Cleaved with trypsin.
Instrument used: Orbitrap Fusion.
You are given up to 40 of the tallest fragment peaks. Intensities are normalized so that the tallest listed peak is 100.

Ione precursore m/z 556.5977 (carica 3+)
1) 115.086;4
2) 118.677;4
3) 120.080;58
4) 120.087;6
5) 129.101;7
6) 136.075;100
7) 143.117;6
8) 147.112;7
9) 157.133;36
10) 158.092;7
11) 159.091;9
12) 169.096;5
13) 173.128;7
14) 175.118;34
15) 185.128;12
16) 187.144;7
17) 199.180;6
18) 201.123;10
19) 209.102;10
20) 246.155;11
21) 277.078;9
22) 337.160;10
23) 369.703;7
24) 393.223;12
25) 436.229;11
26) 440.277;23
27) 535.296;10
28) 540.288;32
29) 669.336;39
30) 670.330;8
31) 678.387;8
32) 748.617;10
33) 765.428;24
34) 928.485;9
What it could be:
1. AHQVVEDGYEFFAR - 99%
Monoisotopic mass: 1666.7740 Da
Share of listed intensity explained: 60%
Order not shown by the fragments: A1-H2, E6-Y9
Annotation:
175.118  y1
246.155  y2
393.223  y3
540.288  y4
669.336  y5
209.102  b2
337.160  b3
436.229  b4
535.296  b5
158.092  y1-NH3
120.080  F immonium
136.075  Y immonium